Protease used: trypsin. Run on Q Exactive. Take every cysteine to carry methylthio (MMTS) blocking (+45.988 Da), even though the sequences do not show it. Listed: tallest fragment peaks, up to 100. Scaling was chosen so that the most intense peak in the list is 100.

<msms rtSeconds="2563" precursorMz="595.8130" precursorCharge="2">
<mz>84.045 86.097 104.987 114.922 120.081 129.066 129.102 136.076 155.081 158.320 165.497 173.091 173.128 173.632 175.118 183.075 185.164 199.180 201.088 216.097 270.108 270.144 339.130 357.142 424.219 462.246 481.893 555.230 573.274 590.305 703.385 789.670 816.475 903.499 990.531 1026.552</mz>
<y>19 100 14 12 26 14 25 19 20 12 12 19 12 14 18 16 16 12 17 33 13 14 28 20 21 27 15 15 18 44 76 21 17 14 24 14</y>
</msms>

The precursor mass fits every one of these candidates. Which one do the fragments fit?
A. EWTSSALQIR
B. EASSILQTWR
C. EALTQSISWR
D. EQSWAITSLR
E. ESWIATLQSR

The answer is B, EASSILQTWR. Count the b and y ions that match: 1 for A, 8 for B, 3 for C, 1 for D and 1 for E.

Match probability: 0.99
Matched peaks: Imm-E-18 (84.045) | Imm-L/I (86.097) | a2 (173.091) | y1 (175.118) | b2-18 (183.075) | b2 (201.088) | b3-18 (270.108) | b4-18 (357.142) | y3 (462.246) | y4-17 (573.274) | y4 (590.305) | y5 (703.385) | y6 (816.475) | y7 (903.499) | y8 (990.531)